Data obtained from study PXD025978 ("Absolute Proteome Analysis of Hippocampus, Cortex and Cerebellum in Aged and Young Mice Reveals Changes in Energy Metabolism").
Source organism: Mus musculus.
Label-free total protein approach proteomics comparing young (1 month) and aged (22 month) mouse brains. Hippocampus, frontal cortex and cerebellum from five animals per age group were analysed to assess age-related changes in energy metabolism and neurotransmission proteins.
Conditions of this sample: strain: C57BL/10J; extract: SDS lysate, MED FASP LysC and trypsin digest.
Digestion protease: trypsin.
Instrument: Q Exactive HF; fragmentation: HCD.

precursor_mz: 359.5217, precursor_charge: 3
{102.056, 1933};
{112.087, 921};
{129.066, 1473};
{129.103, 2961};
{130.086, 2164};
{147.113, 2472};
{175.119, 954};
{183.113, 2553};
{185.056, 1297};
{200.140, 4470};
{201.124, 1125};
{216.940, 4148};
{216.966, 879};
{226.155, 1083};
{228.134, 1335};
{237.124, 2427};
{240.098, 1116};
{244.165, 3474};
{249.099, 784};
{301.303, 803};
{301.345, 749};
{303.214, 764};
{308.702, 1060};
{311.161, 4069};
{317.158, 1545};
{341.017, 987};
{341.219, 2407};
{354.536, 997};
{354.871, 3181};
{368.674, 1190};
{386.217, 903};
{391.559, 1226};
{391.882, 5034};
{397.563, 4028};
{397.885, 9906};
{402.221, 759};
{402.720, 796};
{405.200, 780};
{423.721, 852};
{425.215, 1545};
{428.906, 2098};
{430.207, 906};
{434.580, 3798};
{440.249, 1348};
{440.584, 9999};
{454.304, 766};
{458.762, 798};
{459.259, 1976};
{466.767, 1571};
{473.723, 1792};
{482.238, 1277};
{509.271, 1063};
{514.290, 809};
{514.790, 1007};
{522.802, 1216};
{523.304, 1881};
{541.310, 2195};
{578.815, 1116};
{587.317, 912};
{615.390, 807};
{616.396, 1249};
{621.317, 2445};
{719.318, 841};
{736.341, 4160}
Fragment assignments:
112.087 → imm R-NH3
129.103 → y1-H2O
130.086 → y1-NH3
147.113 → y1
200.140 → a2
228.134 → b2
311.161 → y5^2
341.219 → b3
368.674 → y6^2
425.215 → y7^2
473.723 → y8-NH3^2
482.238 → y8^2
621.317 → y5
719.318 → y6-NH3
736.341 → y6
Leading candidate: LNIDTRNCK (confident)
Elemental formula: C43H77N15O15S
Calculated monoisotopic mass: 1075.5444 Da
Precursor mass error: -1.1 ppm
Share of listed intensity explained: 27%
Neutral mass: 1075.543 Da
Order taken from the database: T5-C8